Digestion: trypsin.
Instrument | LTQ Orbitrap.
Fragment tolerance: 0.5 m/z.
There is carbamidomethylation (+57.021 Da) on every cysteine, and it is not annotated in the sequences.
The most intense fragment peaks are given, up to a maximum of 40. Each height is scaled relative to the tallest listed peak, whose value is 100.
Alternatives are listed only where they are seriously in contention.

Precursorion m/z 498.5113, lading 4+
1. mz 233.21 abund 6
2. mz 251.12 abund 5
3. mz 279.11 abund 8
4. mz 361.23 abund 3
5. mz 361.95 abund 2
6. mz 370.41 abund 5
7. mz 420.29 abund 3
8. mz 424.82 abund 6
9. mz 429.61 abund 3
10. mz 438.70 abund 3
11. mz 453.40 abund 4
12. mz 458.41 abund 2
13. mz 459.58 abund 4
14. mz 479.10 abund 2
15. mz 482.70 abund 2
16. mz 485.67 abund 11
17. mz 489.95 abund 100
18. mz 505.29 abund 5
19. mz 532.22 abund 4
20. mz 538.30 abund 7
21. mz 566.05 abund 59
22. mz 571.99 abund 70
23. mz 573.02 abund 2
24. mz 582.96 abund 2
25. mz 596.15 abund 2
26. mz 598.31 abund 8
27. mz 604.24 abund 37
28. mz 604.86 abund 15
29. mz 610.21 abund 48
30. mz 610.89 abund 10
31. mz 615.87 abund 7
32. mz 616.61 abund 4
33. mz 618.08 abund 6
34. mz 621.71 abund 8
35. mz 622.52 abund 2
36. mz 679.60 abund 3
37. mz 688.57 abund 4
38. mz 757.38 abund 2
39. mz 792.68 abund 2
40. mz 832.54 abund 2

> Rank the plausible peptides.
YDTVHGQWKHHEVKVK - 99%

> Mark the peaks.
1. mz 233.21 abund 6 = unknown
2. mz 251.12 abund 5 = a2
3. mz 279.11 abund 8 = b2
4. mz 361.23 abund 3 = unknown
5. mz 361.95 abund 2 = unknown
6. mz 370.41 abund 5 = y6^2
7. mz 420.29 abund 3 = unknown
8. mz 424.82 abund 6 = unknown
9. mz 429.61 abund 3 = unknown
10. mz 438.70 abund 3 = unknown
11. mz 453.40 abund 4 = unknown
12. mz 458.41 abund 2 = unknown
13. mz 459.58 abund 4 = unknown
14. mz 479.10 abund 2 = b4
15. mz 482.70 abund 2 = unknown
16. mz 485.67 abund 11 = b8-NH3^2 or b8-H2O^2
17. mz 489.95 abund 100 = unknown
18. mz 505.29 abund 5 = unknown
19. mz 532.22 abund 4 = unknown
20. mz 538.30 abund 7 = unknown
21. mz 566.05 abund 59 = unknown
22. mz 571.99 abund 70 = y14^3
23. mz 573.02 abund 2 = unknown
24. mz 582.96 abund 2 = unknown
25. mz 596.15 abund 2 = y9^2
26. mz 598.31 abund 8 = b5-H2O
27. mz 604.24 abund 37 = unknown
28. mz 604.86 abund 15 = unknown
29. mz 610.21 abund 48 = y15^3
30. mz 610.89 abund 10 = unknown
31. mz 615.87 abund 7 = unknown
32. mz 616.61 abund 4 = unknown
33. mz 618.08 abund 6 = unknown
34. mz 621.71 abund 8 = unknown
35. mz 622.52 abund 2 = unknown
36. mz 679.60 abund 3 = unknown
37. mz 688.57 abund 4 = y11^2
38. mz 757.38 abund 2 = unknown
39. mz 792.68 abund 2 = unknown
40. mz 832.54 abund 2 = unknown

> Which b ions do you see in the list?
b2 and b4.